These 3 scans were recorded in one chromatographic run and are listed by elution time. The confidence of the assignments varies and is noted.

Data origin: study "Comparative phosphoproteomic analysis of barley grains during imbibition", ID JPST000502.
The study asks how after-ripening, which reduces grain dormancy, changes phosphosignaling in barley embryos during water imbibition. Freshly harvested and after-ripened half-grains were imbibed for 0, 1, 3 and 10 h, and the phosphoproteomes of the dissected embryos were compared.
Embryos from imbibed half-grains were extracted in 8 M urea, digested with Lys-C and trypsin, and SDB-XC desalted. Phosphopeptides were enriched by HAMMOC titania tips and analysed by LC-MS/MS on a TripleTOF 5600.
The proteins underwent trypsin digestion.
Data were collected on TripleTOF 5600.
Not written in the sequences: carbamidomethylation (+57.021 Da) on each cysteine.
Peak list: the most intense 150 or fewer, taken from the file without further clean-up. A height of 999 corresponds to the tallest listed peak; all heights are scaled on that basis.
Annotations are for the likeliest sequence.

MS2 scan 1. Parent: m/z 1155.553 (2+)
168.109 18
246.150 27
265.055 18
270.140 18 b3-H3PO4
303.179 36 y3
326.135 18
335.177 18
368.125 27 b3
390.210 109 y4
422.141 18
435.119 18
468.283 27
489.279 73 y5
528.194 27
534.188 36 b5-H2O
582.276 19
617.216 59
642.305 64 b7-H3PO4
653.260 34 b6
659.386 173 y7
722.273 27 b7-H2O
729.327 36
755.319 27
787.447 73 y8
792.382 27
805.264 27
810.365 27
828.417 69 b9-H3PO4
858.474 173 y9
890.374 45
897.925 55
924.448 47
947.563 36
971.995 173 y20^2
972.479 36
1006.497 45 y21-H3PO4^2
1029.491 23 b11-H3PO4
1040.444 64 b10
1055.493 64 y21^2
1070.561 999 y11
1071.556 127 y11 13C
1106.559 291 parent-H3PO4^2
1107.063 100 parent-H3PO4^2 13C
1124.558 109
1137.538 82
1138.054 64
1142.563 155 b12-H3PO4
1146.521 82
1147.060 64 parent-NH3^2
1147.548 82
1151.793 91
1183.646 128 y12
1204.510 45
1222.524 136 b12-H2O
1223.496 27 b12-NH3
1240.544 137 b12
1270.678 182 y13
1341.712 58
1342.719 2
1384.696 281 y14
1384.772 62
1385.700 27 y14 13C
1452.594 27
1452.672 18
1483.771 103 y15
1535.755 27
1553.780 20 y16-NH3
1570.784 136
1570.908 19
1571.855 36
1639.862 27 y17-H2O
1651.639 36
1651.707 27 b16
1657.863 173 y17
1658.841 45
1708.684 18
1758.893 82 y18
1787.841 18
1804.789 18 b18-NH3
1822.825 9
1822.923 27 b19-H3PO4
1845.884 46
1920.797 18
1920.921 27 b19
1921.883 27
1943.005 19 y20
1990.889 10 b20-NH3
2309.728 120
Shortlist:
1) SIS[Phospho]PSTSSVNSLPDAQGLVSGAR [probable]

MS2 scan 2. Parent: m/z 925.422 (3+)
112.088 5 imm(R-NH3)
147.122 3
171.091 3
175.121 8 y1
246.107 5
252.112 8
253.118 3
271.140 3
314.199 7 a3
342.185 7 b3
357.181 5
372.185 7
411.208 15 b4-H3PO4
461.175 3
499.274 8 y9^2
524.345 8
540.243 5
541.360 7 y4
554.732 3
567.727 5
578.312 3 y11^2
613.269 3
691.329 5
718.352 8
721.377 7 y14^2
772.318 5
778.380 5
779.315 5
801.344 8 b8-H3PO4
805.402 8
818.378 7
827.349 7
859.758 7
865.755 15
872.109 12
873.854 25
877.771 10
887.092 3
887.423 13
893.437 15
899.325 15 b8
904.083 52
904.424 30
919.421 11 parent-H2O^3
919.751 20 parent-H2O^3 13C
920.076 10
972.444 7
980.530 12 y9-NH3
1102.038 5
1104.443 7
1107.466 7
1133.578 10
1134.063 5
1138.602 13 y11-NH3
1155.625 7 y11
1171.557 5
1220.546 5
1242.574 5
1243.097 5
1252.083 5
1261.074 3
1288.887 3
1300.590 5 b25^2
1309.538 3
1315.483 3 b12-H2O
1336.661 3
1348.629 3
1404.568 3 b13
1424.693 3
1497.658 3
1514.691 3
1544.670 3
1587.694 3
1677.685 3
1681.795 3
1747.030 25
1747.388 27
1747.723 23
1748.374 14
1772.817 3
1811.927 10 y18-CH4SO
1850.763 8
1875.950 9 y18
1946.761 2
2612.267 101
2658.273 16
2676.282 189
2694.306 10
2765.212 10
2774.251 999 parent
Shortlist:
1) RNAS[Phospho]TSSDM[Oxidation]SSLASQGTPSNSAPLRR [outside chance]
2) RNASTS[Phospho]SDM[Oxidation]SSLASQGTPSNSAPLRR [outside chance]
3) RNASTSS[Phospho]DM[Oxidation]SSLASQGTPSNSAPLRR [outside chance]
4) RNAST[Phospho]SSDM[Oxidation]SSLASQGTPSNSAPLRR [outside chance]

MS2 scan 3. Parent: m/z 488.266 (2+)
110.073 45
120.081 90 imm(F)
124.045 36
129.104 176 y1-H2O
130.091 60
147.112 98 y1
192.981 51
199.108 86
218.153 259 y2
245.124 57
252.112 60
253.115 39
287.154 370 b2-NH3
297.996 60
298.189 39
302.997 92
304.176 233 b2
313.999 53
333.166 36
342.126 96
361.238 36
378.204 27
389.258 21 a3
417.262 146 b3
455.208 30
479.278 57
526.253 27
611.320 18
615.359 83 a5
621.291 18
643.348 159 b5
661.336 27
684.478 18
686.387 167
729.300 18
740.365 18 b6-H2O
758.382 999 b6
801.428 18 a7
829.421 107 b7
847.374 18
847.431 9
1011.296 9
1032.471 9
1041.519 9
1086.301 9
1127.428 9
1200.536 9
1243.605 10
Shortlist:
1) FRLPEDAK [probable]